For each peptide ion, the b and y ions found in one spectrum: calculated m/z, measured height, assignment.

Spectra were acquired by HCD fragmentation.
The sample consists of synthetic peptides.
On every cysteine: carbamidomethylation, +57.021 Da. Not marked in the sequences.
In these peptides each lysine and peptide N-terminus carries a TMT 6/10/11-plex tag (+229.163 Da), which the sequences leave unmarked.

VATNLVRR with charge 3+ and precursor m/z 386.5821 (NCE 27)
175.1190 36 y1
215.6479 4 y3^2
272.1899 4 y4^2
329.2386 9 b1
331.2201 7 y2
379.7352 2 y6^2
400.2757 27 b2
415.2538 16 y7^2
430.2885 11 y3
492.3136 27 b7^2
501.3234 100 b3
543.3726 4 y4
615.3663 36 b4
657.4155 2 y5
728.4504 9 b5

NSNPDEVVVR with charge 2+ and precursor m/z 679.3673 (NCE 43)
175.1190 100 y1
274.1874 14 y2
344.2131 38 b1
373.2558 11 y3
431.2452 25 b2
472.3242 29 y4
545.2881 74 b3
601.3668 64 y5
716.3937 3 y6
757.3678 41 b5
813.4465 19 y7
886.4104 46 b6
927.4894 4 y8
985.4788 14 b7
1014.5214 6 y9
1084.5472 3 b8

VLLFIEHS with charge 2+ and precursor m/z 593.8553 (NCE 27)
243.1088 68 y2
329.2386 6 b1
372.1514 19 y3
442.3227 5 b2
485.2354 4 y4
541.3340 100 b7^2
555.4067 13 b3
632.3038 3 y5
702.4752 32 b4
815.5592 30 b5
858.4720 3 y7
944.6018 92 b6

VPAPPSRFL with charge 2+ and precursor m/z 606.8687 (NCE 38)
279.1703 4 y2
329.2386 100 b1
358.7081 11 y6^2
426.2914 3 b2
435.2714 1 y3
467.7872 11 b7^2
497.3285 24 b3
541.3214 2 b8^2
619.3562 4 y5
716.4090 12 y6
778.4661 1 b6
787.4461 3 y7
884.4988 72 y8

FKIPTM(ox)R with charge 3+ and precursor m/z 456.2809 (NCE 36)
175.1190 64 y1
367.7519 64 b2^2
377.2386 9 b1
424.2939 100 b3^2
472.8203 3 b4^2
495.8020 2 y6^2
520.2548 4 y4
523.3442 49 b5^2
596.8619 11 b6^2
734.4965 3 b2
847.5806 3 b3
990.5967 12 y6

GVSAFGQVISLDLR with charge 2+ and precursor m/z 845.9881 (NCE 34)
175.1190 11 y1
287.1917 8 b1
288.2030 100 y2
386.2601 12 b2
403.2299 3 y3
473.2921 8 b3
544.3292 10 b4
603.3461 3 y5
691.3976 9 b5
716.4301 3 y6
748.4191 5 b6
815.4985 3 y7
876.4777 16 b7
975.5461 14 b8
1000.5786 7 y9
1088.6301 8 b9
1147.6470 6 y10
1175.6622 4 b10
1218.6841 3 y11
1288.7462 2 b11
1305.7162 10 y12
1403.7732 30 b12
1404.7845 18 y13
1516.8573 2 b13

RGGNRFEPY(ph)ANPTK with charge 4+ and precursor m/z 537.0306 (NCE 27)
287.6917 88 y3^2
344.7132 4 y4^2
349.5280 9 b7^3
376.2757 31 y1
381.8789 3 b8^3
385.7328 1 b5^2
459.2670 1 b6^2
462.8888 18 b9^3
477.3234 25 y2
486.5678 15 b10^3
523.7883 59 b7^2
524.5821 100 b11^3
550.2729 29 y7^2
556.9330 3 b12^3
574.3762 43 y3
590.6156 3 b13^3
688.4191 2 y4
693.8295 5 b9^2
729.3481 15 b10^2
786.3695 82 b11^2

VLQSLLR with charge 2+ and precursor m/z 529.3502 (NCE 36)
175.1190 100 y1
288.2030 5 y2
329.2386 35 b1
401.2871 4 y3
442.3227 22 b2
488.3191 8 y4
570.3813 32 b3
616.3777 15 y5
657.4133 85 b4
729.4617 50 y6
770.4974 65 b5
883.5814 29 b6

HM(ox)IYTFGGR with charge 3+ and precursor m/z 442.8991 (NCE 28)
175.1190 17 y1
184.1182 6 b1^2
218.6188 3 y4^2
257.6359 100 b2^2
269.1426 4 y5^2
289.1619 29 y3
314.1779 45 b3^2
367.2291 51 b1
395.7096 6 b4^2
436.2303 55 y4
446.2334 4 b5^2
514.2645 47 b2
537.2780 100 y5
627.3486 30 b3
700.3413 61 y6
790.4119 4 b4
813.4254 8 y7

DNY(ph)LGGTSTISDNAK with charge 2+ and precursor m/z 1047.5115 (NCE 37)
345.1971 75 b1
376.2757 68 y1
447.3128 36 y2
459.2401 43 b2
561.3558 100 y3
676.3827 21 y4
702.2697 51 b3
763.4147 61 y5
815.3538 37 b4
872.3752 18 b5
876.4988 18 y6
929.3967 12 b6
977.5465 15 y7
1030.4445 8 b7
1064.5785 18 y8
1165.6262 8 y9
1222.6477 11 y10
1279.6691 26 y11
1392.7532 12 y12
1533.6671 11 b12
1647.7101 4 b13

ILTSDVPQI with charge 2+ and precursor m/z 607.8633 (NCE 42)
132.1019 1 y1
260.1605 6 y2
343.2543 22 b1
357.2133 14 y3
456.3383 15 b2
557.3860 8 b3
644.4180 5 b4
759.4450 100 b5
858.5134 7 b6